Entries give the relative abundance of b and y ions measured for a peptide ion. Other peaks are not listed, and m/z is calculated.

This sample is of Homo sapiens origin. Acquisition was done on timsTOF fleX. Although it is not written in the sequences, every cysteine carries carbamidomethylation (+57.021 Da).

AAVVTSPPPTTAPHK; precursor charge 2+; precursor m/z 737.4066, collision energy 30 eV
242.150	69	b3
341.218	75	b4
381.224	48	y3
442.266	72	b5
529.298	100	b6
751.410	45	y7
848.462	40	y8
945.515	64	y9
1032.547	44	y10
1133.595	38	y11

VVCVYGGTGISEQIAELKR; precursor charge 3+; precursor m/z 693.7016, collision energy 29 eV
359.175	52	b3
416.298	36	y3
458.243	44	b4
545.341	33	y4
616.378	31	y5
621.307	74	b5
672.878	54	y12 2+
678.328	26	b6
701.388	38	y13 2+
729.462	32	y6
729.899	72	y14 2+
811.431	100	y15 2+
836.397	19	b8
860.965	56	y16 2+
940.980	49	y17 2+
986.563	20	y8
990.515	47	y18 2+
1073.595	38	y9
1093.535	24	b11
1186.679	5	y10
1243.700	27	y11
1401.770	16	y13
1458.791	14	y14

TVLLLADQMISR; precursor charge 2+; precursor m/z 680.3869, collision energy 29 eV
314.207	81	b3
375.235	65	y3
427.292	55	b4
506.276	73	y4
540.376	79	b5
611.413	23	b6
634.334	29	y5
726.440	7	b7
749.361	52	y6
820.398	100	y7
933.482	43	y8
1046.566	24	y9
1098.623	34	b10
1159.650	56	y10

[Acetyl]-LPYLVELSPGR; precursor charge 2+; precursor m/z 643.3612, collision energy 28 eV
416.218	43	b3
416.225	100	y4
529.309	56	y5
757.413	10	b6
757.420	36	y7
870.497	7	b7
870.504	35	y8

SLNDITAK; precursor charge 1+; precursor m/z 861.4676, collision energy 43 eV
319.198	54	y3
430.193	44	b4
432.282	49	y4
543.277	100	b5
547.309	60	y5
644.325	23	b6
661.352	65	y6
715.362	54	b7
774.436	34	y7

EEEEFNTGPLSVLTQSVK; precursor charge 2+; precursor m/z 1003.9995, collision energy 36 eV
333.213	100	y3
517.178	62	b4
664.246	62	b5
774.472	55	y7
879.337	38	b7
936.358	29	b8
1229.710	11	y12
1343.753	58	y13

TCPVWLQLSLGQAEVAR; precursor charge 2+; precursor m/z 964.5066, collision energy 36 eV
644.286	95	b5
673.363	48	y6
730.384	15	y7
757.370	100	b6
930.500	38	y9
998.513	79	b8
1171.643	31	y11
1284.727	77	y12

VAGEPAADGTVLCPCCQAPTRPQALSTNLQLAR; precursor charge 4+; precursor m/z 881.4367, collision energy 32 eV
357.177	29	b4
487.299	40	y4
525.267	100	b6
543.817	69	y10 2+
596.304	35	b7
656.373	80	y12 2+
711.331	36	b8
714.426	45	y6
768.352	35	b9
815.473	42	y7
833.473	71	y15 2+
868.992	88	y16 2+
869.400	54	b10
902.505	20	y8
933.021	44	y17 2+
968.468	28	b11
1013.037	39	y18 2+
1015.589	21	y9
1081.552	31	b12
1093.052	36	y19 2+
1106.501	60	b21 2+
1141.578	40	y20 2+
1221.594	64	y21 2+
1241.583	26	b13
1498.667	22	b15

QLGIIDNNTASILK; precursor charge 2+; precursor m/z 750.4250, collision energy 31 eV
242.150	39	b2
260.197	37	y2
299.171	52	b3
373.281	100	y3
412.255	48	b4
460.313	51	y4
525.340	68	b5
531.350	63	y5
632.398	34	y6
640.366	85	b6
746.441	54	y7
754.409	37	b7
860.484	52	y8
975.511	89	y9
1040.537	33	b10
1088.595	71	y10
1258.700	30	y12

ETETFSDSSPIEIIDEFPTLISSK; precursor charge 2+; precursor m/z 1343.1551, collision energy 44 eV
434.261	36	y4
745.445	83	y7
810.315	55	b7
892.514	50	y8
984.379	33	b9
1021.556	100	y9
1081.432	79	b10
1136.583	76	y10
1194.516	78	b11
1249.667	43	y11
1362.751	88	y12
1436.643	31	b13
1549.727	76	b14

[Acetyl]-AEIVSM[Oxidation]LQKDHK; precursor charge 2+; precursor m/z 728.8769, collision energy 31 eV
243.098	28	b2
356.182	100	b3
455.250	44	b4
689.317	11	b6
1002.504	27	y8
1101.572	13	y9